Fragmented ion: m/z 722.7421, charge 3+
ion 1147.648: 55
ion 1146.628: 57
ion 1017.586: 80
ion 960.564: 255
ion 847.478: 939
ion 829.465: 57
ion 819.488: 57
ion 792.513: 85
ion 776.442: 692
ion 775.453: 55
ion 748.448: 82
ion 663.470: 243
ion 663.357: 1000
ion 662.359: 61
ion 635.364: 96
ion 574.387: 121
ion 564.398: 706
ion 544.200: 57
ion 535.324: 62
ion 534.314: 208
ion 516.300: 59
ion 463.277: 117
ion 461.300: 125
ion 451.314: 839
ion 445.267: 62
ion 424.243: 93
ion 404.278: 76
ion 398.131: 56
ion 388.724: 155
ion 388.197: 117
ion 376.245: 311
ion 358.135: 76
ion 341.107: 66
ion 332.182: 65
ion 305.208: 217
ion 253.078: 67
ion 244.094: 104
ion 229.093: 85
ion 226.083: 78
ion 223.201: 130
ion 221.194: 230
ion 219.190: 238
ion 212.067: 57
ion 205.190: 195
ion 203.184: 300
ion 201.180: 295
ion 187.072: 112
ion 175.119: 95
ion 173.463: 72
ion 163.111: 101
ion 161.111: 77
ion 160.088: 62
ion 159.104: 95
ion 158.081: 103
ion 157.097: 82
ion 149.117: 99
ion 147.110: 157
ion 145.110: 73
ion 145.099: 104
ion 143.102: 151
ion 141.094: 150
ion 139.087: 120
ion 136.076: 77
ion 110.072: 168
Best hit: (itraq8)-ASAELALGENNEVLK(itraq8)
Confidence in the match: high
Alternative assignments: none close
Mods: an iTRAQ 8-plex tag on the N-terminus and an iTRAQ 8-plex tag on K15; Formula: C80[13C]14H160N24[15N]2O31; Calculated mass: 2165.2153 Da; Intensity explained: 58%; Backbone bonds with an ion: 13 of 14; Residues whose order the peaks leave open: none
Fragment assignments: 187.07 internal GE, 226.08 internal EN-H2O, 229.09 internal NN, 244.09 internal EN, 358.14 internal ENN, 376.25 b1, 445.27 b2-H2O, 451.31 y1, 463.28 b2, 516.30 b3-H2O, 534.31 b3, 564.40 y2, 635.36 a4, 663.36 b4, 663.47 y3, 748.45 a5, 776.44 b5, 792.51 y4, 819.49 a6, 829.47 b6-H2O, 847.48 b6, 960.56 b7, 1017.59 b8, 1146.63 b9

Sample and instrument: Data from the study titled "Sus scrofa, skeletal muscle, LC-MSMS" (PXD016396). The sample comes from Sus scrofa domesticus. Sample details: run type: fraction series; strain: Duroc x Landrace x Large White crossbred; material: longissimus dorsi skeletal muscle; multiplexed diets: control (1.31% lysine), lysine deficiency (0.83% lysine), lysine rescue, pooled reference; fraction: 10. Peptides were generated by digestion with trypsin. Instrument: Orbitrap Fusion, HCD.